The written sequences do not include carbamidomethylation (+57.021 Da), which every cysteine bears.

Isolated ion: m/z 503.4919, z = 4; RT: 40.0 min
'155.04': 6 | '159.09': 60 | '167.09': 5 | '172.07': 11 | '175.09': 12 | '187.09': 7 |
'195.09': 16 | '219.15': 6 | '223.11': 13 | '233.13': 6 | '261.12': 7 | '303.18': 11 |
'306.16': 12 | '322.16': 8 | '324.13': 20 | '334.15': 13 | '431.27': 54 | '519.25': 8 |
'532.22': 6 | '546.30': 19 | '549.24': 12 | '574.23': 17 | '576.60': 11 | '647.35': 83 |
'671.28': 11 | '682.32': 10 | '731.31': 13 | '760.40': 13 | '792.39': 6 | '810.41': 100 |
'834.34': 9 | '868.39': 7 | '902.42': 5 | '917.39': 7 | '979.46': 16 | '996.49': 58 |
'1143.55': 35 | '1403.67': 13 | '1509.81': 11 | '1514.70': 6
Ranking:
- NGIGHEPYFWYTDQRK [secure]
Chemical formula: C93H127N25O26 | Precursor mass error: +0.0 ppm | Matched intensity: 74% | Cleavages seen: 8 of 15 | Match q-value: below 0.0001 | Species: Sordaria macrospora | Measured neutral mass: 2009.938 Da | Order not fixed by the main ion series: N1-G2, I3-E6, P7-Y8, Q14-K16
Fragment assignments: y(6) at 810.41, y(5) at 647.35, imm(W) at 159.09, y(7) at 996.49, y(3) at 431.27, y(8) at 1143.55, int(GHE) at 324.13, y(4) at 546.30, y(7)-NH3 at 979.46, int(GH) at 195.09, y(10) at 1403.67, int(FW) at 334.15, int(FW-CO) at 306.16, b(2) at 172.07, b(8) at 868.39, int(PY) at 261.12, int(PY-CO) at 233.13, b(2)-NH3 at 155.04, y(11)-H2O at 1514.70, int(GH-CO) at 167.09

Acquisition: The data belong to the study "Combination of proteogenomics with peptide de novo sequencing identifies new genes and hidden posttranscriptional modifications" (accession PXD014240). Sampled organism(s): Sordaria macrospora. Sample details: strain: R19027 (wild type); genotype: wild type; genome: PRJNA391581; material: mycelium; time: 7 days; medium: BMM liquid medium; method: trypsin digestion, pH 8. Enzymatic digestion was performed using trypsin.